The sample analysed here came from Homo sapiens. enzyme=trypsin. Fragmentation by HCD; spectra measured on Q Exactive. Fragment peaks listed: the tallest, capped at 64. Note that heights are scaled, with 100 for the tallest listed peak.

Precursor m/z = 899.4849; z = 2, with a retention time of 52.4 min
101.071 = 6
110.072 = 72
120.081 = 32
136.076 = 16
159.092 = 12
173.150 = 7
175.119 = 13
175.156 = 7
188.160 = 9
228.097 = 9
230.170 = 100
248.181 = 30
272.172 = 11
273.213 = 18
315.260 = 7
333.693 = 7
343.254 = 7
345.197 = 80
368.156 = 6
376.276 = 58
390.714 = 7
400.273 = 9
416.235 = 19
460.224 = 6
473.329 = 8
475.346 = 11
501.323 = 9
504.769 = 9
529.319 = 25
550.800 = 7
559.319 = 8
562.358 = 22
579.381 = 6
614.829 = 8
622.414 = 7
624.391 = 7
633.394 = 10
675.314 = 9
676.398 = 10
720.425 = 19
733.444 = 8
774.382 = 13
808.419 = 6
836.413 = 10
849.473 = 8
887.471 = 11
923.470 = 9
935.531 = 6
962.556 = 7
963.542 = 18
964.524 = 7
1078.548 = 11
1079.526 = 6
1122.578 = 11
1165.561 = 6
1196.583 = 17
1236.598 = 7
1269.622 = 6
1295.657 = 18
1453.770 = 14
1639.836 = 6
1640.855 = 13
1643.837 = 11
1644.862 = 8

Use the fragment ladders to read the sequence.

Precursor: m/z 899.4849; charge: 2+; neutral mass: 1796.955 Da.

In the y series, reading runs from the C-terminus and begins at water plus a proton (19.018):
y1 376.276: +357.258 = K(+229.16)
y2 562.358: +186.082 = W
y3 633.394: +71.036 = A
y4 720.425: +87.031 = S
y5 849.473: +129.048 = E
y6 962.556: +113.083 = L/I
y7 1122.578: +160.022 = C(+57.02)
y? 1453.770: +331.192 = an unresolved gap
From the final y ion to the whole peptide (MH+): 344.19 = possibly D, after taking off the terminal +229.16

From a start of one proton (1.007), the b ions read from the N-terminal end:
b1 345.197: +344.190 = possibly D, after taking off the terminal +229.16
b2 416.235: +71.038 = A
b3 529.319: +113.084 = L/I
b4 676.398: +147.079 = F
b5 836.413: +160.015 = C(+57.02)
b7 1078.548: +242.135 = a gap that may be E + L/I (this step gives no order)
b8 1165.561: +87.013 = S
b9 1236.598: +71.037 = A
Last b ion to whole peptide (MH+, less water): 543.35 = a gap that may be K(+229.16) + W (this step gives no order)

Reading, N- to C-terminus: [344.190 Da]ALFC[Carbamidomethyl]LESAWK[TMT6plex] (unresolved stretches are given as masses). Any L could be I.

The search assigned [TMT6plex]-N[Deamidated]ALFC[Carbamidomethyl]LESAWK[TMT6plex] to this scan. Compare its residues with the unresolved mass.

344.190: [TMT6plex]-N[Deamidated], 344.190 by calculation
Whole peptide: calculated 1796.954 Da, measured 1796.955.

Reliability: 99%
Labelled peaks: 230.170: intact tag, 345.197: b1, 376.276: y1, 120.081: immonium F, 529.319: b3, 562.358: y2, 416.235: b2, 720.425: y4, 1453.770: y10, 159.092: immonium W, 1122.578: y7, 1078.548: b7, 836.413: b5, 676.398: b4, 633.394: y3, 501.323: a3, 849.473: y5, 962.556: y6, 1236.598: b9, 808.419: a5, 1165.561: b8